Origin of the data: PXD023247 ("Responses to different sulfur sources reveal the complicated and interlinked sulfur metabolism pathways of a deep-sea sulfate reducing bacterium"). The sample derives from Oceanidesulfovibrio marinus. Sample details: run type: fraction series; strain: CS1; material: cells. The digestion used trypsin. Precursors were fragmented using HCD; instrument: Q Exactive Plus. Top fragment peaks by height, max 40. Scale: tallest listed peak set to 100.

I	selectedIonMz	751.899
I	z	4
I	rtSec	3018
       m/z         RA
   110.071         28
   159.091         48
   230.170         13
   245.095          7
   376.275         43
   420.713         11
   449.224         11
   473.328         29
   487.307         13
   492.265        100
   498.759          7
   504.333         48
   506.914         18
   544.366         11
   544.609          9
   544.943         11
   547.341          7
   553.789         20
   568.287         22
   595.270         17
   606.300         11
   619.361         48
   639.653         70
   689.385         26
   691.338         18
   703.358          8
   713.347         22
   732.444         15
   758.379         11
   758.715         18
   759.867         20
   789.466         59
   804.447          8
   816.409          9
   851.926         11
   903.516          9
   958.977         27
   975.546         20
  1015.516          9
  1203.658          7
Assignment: (+229.16)-FDPGGHGVNGVDHLAVDLWGLDQK(+229.16)
Confidence: high, 99%
Modified residues: a TMT 6/10/11-plex tag on the N-terminus and a TMT 6/10/11-plex tag on K24
Molecular formula: C130[13C]8H208N34[15N]2O39
Bond coverage: 17 of 23
Neutral mass: 3003.567 Da
Matched peaks: {"H immonium": 110.071, "W immonium": 159.091, "tag ion": 230.170, "y1": 376.275, "b6²⁺": 420.713, "b7²⁺": 449.224, "y2-NH3": 487.307, "b2": 492.265, "b8²⁺": 498.759, "y2": 504.333, "b13³⁺": 506.914, "b14³⁺": 544.609, "b14³⁺ M+1": 544.943, "b15³⁺": 568.287, "y3": 619.361, "b17³⁺": 639.653, "b12²⁺": 691.338, "b5": 703.358, "y4": 732.444, "b20³⁺": 758.379, "b20³⁺ M+1": 758.715, "b13²⁺": 759.867, "y5": 789.466, "b14²⁺": 816.409, "b15²⁺": 851.926, "b17²⁺": 958.977, "y6": 975.546, "b18²⁺": 1015.516, "y8": 1203.658}